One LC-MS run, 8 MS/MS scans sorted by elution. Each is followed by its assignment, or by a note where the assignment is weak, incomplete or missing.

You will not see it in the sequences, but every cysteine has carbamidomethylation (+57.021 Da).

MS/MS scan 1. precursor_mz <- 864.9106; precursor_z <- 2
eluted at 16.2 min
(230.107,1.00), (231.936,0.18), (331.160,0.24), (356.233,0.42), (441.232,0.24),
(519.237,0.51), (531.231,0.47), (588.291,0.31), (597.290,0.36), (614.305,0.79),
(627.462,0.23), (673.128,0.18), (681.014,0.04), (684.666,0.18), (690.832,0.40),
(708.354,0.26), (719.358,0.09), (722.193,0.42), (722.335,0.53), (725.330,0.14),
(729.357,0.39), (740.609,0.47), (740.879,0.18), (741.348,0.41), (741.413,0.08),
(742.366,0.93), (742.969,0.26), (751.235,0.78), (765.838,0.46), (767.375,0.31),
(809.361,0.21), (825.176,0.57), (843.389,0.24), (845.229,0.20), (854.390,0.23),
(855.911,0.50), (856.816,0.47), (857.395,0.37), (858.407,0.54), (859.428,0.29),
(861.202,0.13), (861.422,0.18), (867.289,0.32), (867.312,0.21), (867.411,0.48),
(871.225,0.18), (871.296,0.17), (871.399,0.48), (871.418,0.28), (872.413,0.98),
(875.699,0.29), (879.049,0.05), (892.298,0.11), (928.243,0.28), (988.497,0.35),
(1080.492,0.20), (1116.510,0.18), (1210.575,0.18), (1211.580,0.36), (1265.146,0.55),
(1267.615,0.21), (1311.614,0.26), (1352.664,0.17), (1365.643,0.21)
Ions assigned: y2 at 230.107, y3 at 331.160, b3 at 356.233, internal PELT at 441.232, y5 at 519.237, b5-NH3 at 597.290, b5 at 614.305, b12-H2O++ at 690.832, b6-NH3 at 725.330, b13-H2O++ at 741.348, b6 at 742.366, b7-NH3 at 854.390, parent-H2O++ at 855.911, y8 at 858.407, b7 at 871.418, b9-NH3 at 1080.492, b10 at 1210.575, b11 at 1311.614
Peptide: QKVEEQEPELTSTPN (leaning, 65%)
Neutral mass: 1727.807 Da

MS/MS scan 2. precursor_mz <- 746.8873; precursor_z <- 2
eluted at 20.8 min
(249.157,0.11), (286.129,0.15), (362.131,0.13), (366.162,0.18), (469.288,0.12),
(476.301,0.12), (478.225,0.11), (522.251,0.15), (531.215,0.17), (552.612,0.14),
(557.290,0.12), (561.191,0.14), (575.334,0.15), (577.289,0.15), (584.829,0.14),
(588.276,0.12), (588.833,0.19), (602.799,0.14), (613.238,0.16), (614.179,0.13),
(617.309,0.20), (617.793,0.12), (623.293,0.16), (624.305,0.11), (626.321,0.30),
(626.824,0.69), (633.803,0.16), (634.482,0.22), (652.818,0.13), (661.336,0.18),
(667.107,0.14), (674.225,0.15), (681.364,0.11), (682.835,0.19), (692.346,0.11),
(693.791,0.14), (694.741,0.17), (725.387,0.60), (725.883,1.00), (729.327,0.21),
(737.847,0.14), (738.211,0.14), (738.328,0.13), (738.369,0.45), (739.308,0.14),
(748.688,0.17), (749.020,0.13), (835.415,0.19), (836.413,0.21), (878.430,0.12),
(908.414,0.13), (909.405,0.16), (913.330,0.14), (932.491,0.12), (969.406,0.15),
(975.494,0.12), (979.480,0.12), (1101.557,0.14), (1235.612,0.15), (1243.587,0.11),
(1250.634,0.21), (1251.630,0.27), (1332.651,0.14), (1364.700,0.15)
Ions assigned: y5 at 575.334, y9++ at 577.289, y10-NH3++ at 617.309, y11++ at 682.835, parent-NH3++ at 738.369, y7 at 835.415, b9-NH3 at 1101.557, y10 at 1250.634, y10 isotope at 1251.630, y11 at 1364.700
Peptide: KNPK[+43.0058]FMETVVEK (doubtful, 20%) or KNPKFMETVVEK[+43.0058] (doubtful, 10%) or K[+43.0058]NPKFMETVVEK (doubtful, 10%)
The peaks do not settle the modification site.
Neutral mass: 1491.760 Da

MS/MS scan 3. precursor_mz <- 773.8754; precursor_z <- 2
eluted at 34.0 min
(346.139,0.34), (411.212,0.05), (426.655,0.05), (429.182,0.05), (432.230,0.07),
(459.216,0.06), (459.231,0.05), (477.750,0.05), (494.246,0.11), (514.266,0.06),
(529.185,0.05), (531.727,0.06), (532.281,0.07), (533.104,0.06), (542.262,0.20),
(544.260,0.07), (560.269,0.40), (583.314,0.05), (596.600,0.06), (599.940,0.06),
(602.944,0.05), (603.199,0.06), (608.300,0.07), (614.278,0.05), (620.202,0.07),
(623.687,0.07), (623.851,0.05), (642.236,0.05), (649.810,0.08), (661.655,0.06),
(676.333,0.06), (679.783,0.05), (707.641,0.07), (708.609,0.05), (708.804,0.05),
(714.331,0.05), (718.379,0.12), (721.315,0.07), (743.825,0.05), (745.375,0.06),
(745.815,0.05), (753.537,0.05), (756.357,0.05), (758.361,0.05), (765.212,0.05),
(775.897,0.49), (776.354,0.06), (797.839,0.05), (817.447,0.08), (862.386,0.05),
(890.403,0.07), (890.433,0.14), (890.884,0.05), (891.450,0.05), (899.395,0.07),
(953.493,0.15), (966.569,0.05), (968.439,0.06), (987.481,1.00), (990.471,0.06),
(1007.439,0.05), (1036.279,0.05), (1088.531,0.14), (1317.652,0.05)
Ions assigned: b3 at 346.139, b4 at 459.231, y9++ at 494.246, a5 at 532.281, b5-H2O at 542.262, b5 at 560.269, y5 at 608.300, y8 at 890.433, y9 at 987.481, y10 at 1088.531
Peptide: VMDLTPGPQFQGEK (fairly confident, 90%)
Intensity explained: 41%
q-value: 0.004
Neutral mass: 1545.736 Da
Termini: one end was not made by the enzyme

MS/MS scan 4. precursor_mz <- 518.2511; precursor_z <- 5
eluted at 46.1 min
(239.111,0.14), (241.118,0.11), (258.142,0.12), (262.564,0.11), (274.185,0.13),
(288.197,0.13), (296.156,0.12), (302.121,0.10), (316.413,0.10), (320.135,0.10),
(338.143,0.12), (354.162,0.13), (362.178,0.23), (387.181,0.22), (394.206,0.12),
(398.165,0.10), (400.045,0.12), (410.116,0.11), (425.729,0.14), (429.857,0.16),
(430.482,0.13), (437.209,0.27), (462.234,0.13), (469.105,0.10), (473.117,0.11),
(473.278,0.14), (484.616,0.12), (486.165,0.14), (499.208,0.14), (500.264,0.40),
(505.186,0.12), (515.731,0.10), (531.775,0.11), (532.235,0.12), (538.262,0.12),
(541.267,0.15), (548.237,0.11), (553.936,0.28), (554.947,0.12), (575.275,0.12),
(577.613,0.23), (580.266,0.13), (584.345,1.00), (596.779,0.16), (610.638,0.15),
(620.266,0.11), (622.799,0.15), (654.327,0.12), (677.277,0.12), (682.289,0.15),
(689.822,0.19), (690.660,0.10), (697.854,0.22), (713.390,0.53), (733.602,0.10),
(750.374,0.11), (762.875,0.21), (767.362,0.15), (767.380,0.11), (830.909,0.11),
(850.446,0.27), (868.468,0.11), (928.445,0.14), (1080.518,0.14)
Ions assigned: b2-NH3 at 241.118, b2 at 258.142, y2 at 288.197, internal AHE-H2O at 320.135, internal AHE at 338.143, b3 at 387.181, y7++ at 425.729, internal EVAH at 437.209, b4 at 500.264, y9-H2O++ at 531.775, y14+++ at 553.936, y15+++ at 577.613, y5 at 584.345, y10-NH3++ at 596.779, y16+++ at 610.638, b11++ at 654.327, y6 at 713.390, b20+++ at 767.362, y7 at 850.446, b8 at 928.445, y9 at 1080.518
Peptide: KEELEEVAHELAETEHENT[-18.0106]VLR (fairly confident, 85%)
Intensity explained: 47%
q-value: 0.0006
Neutral mass: 2586.219 Da

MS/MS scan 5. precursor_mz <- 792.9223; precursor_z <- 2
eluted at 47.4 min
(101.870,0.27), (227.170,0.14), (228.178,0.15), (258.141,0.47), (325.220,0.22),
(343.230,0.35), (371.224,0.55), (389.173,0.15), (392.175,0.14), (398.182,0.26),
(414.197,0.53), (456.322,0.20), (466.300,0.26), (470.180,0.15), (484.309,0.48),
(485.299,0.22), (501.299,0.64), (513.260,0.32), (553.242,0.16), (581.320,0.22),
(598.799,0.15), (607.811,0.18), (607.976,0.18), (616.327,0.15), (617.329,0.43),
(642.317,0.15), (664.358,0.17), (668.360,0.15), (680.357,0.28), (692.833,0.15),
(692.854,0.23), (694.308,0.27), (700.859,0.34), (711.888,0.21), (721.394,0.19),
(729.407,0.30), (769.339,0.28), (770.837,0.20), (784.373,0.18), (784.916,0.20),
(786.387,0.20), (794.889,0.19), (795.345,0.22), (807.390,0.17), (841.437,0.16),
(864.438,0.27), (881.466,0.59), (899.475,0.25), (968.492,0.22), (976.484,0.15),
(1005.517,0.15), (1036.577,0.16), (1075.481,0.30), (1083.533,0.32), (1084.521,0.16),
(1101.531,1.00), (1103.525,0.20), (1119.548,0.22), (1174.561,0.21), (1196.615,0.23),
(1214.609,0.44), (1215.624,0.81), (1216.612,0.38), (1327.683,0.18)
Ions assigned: b3 at 258.141, a4 at 343.230, b4 at 371.224, b5-H2O at 466.300, b5 at 484.309, y5 at 501.299, b6-H2O at 581.320, y12++ at 607.811, y6 at 616.327, y13++ at 664.358, b7-H2O at 668.360, y14-H2O++ at 711.888, y7 at 729.407, y9-H2O at 881.466, y9 at 899.475, y10-H2O at 968.492, y11 at 1101.531, y12-H2O at 1196.615, y12 at 1214.609
Peptide: GSLLIDSST[-18.0106]IDPAVSK (tentative, 50%) or GSLLIDSS[-18.0106]TIDPAVSK (doubtful, 35%)
The peaks do not settle the modification site.
Neutral mass: 1583.830 Da

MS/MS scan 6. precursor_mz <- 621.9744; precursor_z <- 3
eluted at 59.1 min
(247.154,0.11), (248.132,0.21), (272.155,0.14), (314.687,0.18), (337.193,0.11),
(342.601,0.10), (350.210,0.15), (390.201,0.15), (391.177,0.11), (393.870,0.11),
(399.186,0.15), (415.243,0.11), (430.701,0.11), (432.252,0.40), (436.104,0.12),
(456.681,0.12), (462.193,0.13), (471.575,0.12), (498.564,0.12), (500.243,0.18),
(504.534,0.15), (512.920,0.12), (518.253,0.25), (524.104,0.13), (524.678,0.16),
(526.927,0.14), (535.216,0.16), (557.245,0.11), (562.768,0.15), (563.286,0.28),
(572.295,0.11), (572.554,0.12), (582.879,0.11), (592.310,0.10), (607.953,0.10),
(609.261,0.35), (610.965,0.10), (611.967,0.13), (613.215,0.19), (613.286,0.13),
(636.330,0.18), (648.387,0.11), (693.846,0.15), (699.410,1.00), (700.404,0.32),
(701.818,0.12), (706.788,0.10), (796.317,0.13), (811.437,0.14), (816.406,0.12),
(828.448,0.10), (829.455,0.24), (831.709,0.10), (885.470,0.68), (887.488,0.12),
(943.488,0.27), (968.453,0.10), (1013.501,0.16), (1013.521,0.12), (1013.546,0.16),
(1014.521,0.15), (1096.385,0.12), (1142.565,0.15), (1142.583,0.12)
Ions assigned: y6++ at 314.687, y7++ at 350.210, internal FLE at 390.201, y4 at 432.252, b4 at 462.193, internal QFLE at 518.253, y11-NH3++ at 563.286, b5 at 609.261, y7 at 699.410, y8-NH3 at 811.437, y15++ at 816.406, y8 at 828.448, y9 at 885.470, y10 at 1013.546, y11 at 1142.583
Peptide: TMTQFLEQGEAT[-18.0106]LSVAR (fairly confident, 85%)
Intensity explained: 38%
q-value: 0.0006
Neutral mass: 1862.901 Da

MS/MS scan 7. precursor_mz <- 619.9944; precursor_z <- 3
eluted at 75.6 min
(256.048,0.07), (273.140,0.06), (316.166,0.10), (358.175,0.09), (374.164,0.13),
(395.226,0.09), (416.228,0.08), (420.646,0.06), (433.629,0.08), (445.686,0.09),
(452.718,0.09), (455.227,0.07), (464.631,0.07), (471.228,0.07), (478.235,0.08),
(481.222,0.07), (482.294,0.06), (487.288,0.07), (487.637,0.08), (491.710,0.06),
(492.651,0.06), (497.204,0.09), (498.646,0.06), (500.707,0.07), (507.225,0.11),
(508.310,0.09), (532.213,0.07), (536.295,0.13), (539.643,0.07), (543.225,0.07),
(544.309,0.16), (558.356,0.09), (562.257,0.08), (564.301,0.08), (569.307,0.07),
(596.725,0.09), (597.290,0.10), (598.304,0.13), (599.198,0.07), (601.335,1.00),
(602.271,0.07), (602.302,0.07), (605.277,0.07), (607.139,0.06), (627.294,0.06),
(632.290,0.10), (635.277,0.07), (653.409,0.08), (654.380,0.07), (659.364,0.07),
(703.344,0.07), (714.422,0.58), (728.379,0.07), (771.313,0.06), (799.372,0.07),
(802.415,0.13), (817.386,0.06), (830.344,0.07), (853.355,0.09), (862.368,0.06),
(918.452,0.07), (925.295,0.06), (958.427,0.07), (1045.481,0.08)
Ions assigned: b3 at 316.166, y5 at 487.288, y6 at 544.309, y7 at 601.335, y13++ at 659.364, y8 at 714.422, b8-H2O at 799.372, b8 at 817.386, b10 at 1045.481
Peptide: LAMAGPEFVEVIGGLGAAR (fairly confident, 90%)
Intensity explained: 34%
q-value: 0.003
Neutral mass: 1856.961 Da
Termini: one end was not made by the enzyme

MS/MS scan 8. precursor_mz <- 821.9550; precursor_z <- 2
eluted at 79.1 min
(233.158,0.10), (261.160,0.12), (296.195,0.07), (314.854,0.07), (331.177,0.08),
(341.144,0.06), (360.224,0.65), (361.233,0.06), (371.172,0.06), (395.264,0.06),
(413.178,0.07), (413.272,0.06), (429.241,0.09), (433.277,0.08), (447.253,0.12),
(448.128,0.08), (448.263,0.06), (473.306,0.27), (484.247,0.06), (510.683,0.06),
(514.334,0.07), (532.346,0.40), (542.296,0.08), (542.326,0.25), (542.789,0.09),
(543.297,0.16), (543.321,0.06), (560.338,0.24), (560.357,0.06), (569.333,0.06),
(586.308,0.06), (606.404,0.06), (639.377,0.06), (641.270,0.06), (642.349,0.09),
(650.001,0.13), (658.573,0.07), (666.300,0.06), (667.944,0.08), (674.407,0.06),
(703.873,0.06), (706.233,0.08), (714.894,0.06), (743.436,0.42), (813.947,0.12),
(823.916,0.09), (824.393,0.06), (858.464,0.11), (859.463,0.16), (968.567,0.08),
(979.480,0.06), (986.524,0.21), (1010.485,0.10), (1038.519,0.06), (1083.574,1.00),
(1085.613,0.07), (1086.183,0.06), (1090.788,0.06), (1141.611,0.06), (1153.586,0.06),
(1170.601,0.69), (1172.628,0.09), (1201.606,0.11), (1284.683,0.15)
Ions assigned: a2 at 233.158, b2 at 261.160, internal PGAD at 341.144, b3 at 360.224, internal PMAA at 371.172, internal FVLS at 447.253, b4 at 473.306, a5 at 532.346, y11++ at 542.296, b5-H2O at 542.326, b5 at 560.338, b6-H2O at 639.377, y13++ at 642.349, y7 at 743.436, y8 at 858.464, y10 at 986.524, y11 at 1083.574, y12-NH3 at 1153.586, y12 at 1170.601
Peptide: IFVLSPGADPMAALLK (fairly confident, 90%)
Intensity explained: 59%
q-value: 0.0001
Neutral mass: 1641.895 Da
Termini: one end was not made by the enzyme

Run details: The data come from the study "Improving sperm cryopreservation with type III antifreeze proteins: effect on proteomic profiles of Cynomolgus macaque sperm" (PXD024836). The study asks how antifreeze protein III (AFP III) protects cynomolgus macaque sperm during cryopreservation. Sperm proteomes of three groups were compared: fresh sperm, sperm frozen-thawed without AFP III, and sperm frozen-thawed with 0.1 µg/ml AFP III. Experimental condition: organism: Macaca fascicularis; material: sperm. Digest: trypsin. Recorded on timsTOF Pro.